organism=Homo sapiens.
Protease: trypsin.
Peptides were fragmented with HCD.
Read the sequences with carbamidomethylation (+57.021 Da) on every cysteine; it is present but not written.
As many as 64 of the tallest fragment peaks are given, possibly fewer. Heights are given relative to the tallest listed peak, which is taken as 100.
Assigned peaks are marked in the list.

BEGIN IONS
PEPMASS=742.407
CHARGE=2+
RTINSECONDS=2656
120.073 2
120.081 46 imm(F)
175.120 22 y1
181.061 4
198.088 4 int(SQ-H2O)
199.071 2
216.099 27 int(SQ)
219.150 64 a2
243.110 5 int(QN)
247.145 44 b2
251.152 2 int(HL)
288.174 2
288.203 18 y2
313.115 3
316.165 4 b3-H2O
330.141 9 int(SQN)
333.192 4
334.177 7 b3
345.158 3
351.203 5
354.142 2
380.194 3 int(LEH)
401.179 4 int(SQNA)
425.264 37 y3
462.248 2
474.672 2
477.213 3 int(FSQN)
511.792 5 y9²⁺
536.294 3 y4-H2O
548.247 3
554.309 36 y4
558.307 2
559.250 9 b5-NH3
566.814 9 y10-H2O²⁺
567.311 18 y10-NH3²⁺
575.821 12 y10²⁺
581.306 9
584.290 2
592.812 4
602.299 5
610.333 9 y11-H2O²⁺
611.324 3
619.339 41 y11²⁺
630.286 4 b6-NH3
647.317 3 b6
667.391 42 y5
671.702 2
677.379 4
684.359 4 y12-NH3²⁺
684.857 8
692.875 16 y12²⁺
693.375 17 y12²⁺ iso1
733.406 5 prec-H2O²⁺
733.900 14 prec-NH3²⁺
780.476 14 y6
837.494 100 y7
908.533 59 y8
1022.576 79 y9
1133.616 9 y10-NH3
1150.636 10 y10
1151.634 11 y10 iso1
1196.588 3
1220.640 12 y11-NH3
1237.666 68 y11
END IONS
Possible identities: {"VFSQNAGLLEHLR": "secure"}
Modifications: none
Theoretical neutral mass: 1482.7943 Da
Intensity explained: 92%
Backbone bonds with an ion: 12 of 12
Taxon: Homo sapiens
Precursor neutral mass: 1482.799 Da